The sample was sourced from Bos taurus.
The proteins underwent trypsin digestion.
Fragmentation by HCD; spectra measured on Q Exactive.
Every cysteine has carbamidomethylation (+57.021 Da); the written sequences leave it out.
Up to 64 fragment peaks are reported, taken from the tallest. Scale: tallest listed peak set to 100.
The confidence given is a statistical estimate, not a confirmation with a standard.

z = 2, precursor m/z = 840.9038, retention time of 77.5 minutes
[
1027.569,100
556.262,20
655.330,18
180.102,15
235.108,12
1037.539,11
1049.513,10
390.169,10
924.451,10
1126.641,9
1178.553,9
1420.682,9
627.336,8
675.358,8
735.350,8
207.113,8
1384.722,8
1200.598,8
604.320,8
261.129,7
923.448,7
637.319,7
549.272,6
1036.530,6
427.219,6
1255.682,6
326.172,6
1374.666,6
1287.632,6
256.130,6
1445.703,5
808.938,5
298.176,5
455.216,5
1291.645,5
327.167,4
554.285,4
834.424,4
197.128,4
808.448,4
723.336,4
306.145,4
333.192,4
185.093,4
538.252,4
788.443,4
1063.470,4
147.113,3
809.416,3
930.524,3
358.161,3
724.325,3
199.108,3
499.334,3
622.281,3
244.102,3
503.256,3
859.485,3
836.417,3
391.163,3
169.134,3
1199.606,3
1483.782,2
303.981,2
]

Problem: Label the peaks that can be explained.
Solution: y(1) = 147.113 | b(2)-CH4SO = 197.128 | b(2) = 261.129 | b(3)-CH4SO = 326.172 | b(3) = 390.169 | b(4) = 503.256 | y(4) = 549.272 | y(10)-H2O++ = 637.319 | y(5) = 735.350 | y(6) = 834.424 | y(8) = 1049.513 | y(9) = 1178.553 | y(10) = 1291.645 | y(11) = 1420.682

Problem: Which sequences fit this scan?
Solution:
#1 LM(ox)ELESQVWCLEK (almost certain, 99%)
Further peaks fit a co-eluting peptide: TPVEEVPAAIAPFQGR (2+, m/z 841.45): b(2) = 199.108 | b(3) = 298.176 | b(4) = 427.219 | b(5) = 556.262 | y(5) = 604.320 | b(6) = 655.330 | y(6) = 675.358 | y(7) = 788.443 | y(8) = 859.485 | y(9) = 930.524 | y(10) = 1027.569 | y(11) = 1126.641 | y(12) = 1255.682 | y(13) = 1384.722